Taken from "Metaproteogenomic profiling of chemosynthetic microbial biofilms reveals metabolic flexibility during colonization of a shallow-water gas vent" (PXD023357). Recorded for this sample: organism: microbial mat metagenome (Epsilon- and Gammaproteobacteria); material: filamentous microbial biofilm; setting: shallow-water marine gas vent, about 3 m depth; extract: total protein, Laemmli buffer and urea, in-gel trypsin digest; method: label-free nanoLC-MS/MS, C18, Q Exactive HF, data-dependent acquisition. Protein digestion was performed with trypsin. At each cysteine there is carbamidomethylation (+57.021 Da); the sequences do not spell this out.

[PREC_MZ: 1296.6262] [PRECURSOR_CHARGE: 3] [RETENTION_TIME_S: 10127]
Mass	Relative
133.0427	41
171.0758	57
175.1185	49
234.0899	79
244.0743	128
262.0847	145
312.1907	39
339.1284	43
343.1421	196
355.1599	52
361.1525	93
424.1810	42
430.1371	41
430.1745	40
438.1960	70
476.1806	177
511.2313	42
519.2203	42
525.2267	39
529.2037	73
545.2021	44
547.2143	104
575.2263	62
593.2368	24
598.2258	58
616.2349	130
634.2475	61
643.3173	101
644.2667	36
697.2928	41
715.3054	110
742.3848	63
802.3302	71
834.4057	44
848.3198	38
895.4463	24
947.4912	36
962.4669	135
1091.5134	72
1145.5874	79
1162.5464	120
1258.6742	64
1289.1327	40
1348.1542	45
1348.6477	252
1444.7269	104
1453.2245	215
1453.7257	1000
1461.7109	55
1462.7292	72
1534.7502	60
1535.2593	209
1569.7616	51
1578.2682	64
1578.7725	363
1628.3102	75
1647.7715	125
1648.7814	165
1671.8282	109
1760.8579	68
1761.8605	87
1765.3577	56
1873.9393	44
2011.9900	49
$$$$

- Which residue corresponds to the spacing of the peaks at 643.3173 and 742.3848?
  gap=99.0675; residue=valine (V); residue mass=99.0684

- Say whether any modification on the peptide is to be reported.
  No modification to report.

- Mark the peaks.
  [(175.12, "y1 +R"), (643.32, "y5"), (742.38, "y6 +V"), (962.47, "y8 +GY"), (1091.51, "y9 +E"), (1162.55, "y10 +A"), (1461.71, "y12 +LW"), (1647.77, "y14 +GE"), (1760.86, "y15 +I"), (1873.94, "y16 +L"), (1348.15, "y24^2"), (1453.22, "y26^2 +PI"), (1534.75, "y27^2 +Y"), (1578.27, "y28^2 +S"), (262.08, "b2 +CT"), (361.15, "b3 +V"), (476.18, "b4 +D"), (547.21, "b5 +A"), (634.25, "b6 +S"), (1569.76, "y28-NH3^2"), (244.07, "b2-H2O"), (343.14, "b3-H2O"), (529.20, "b5-H2O"), (616.23, "b6-H2O"), (715.31, "b7-H2O"), (802.33, "b8-H2O"), (133.04, "a1"), (234.09, "a2"), (519.22, "a5"), (312.19, "internal PIT"), (1535.26, "y27^2 isotope"), (1648.78, "y14 isotope"), (1761.86, "y15 isotope")]

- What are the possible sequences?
  CTVDASVSYPITPQSEAAHLIGELWAEGYVGTYFR
Estimated confidence: near certain
Other candidates: none

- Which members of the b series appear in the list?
  b2, b3, b4, b5 and b6.

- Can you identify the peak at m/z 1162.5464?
  For m/z 1162.5464, the assignment is y10: the last 10 residues (AEGYVGTYFR), charge 1+.

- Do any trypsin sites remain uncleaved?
  No missed cleavages.